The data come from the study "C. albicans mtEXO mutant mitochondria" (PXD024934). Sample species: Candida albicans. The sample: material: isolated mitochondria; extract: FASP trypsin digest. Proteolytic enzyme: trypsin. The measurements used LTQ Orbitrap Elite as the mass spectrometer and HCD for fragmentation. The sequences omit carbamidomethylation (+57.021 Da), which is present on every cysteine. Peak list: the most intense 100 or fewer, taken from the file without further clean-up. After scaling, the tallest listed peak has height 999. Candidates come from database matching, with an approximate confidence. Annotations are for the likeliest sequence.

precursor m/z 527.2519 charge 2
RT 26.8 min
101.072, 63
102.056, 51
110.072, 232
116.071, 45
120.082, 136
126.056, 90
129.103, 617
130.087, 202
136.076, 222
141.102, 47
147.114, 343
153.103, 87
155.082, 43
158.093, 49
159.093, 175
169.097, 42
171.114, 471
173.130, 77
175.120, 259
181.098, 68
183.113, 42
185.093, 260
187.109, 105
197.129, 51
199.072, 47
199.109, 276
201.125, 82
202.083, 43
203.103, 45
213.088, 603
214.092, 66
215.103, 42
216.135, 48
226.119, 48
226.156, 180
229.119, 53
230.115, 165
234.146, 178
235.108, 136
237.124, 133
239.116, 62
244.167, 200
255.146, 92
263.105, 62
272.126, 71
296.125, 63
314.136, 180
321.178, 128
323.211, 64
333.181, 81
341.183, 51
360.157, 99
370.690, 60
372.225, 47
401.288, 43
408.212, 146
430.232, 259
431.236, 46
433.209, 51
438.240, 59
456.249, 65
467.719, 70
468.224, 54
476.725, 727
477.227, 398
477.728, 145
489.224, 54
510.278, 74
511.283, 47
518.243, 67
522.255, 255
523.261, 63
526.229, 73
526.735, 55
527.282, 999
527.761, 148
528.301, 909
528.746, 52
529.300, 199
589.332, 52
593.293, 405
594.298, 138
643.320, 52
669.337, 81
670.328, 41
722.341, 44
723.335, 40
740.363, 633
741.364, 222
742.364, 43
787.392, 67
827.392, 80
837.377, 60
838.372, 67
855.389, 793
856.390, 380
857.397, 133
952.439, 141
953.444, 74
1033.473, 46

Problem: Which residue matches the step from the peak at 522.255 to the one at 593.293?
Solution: A gap of 71.038 fits alanine (A), residue mass 71.037.

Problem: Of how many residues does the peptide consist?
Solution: 10 residues in total.

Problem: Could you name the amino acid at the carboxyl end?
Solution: K (lysine).

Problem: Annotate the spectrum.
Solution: 147.114 = y1; 234.146 = y2; 321.178 = y3; 408.212 = y4; 522.255 = y5; 593.293 = y6; 740.363 = y7; 855.389 = y8; 952.439 = y9; 476.725 = y9(2+); 199.109 = b2; 314.136 = b3; 129.103 = y1-18; 130.087 = y1-17; 216.135 = y2-18; 723.335 = y7-17; 837.377 = y8-18; 467.719 = y9-18(2+); 181.098 = b2-18; 296.125 = b3-18; 171.114 = a2; 518.243 = parent-18(2+); 185.093 = int(PD-28); 202.083 = int(NS); 213.088 = int(PD); 235.108 = int(DF-28); 263.105 = int(DF); 360.157 = int(PDF); 120.082 = imm(F); 214.092 = int(PD) M+1; 468.224 = y9-18(2+) M+1; 477.227 = y9(2+) M+1; 477.728 = y9(2+) M+2; 523.261 = y5 M+1; 594.298 = y6 M+1; 741.364 = y7 M+1; 742.364 = y7 M+2; 856.390 = y8 M+1; 857.397 = y8 M+2; 953.444 = y9 M+1

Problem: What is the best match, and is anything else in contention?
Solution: TPDFANSSSK - probable

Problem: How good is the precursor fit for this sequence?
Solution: +11.2 ppm, based on a calculated m/z of 527.2460.

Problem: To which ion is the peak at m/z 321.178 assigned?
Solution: That's y3 at m/z 321.178, in other words the last 3 residues (SSK), charge 1+.

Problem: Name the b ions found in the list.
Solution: b2 and b3.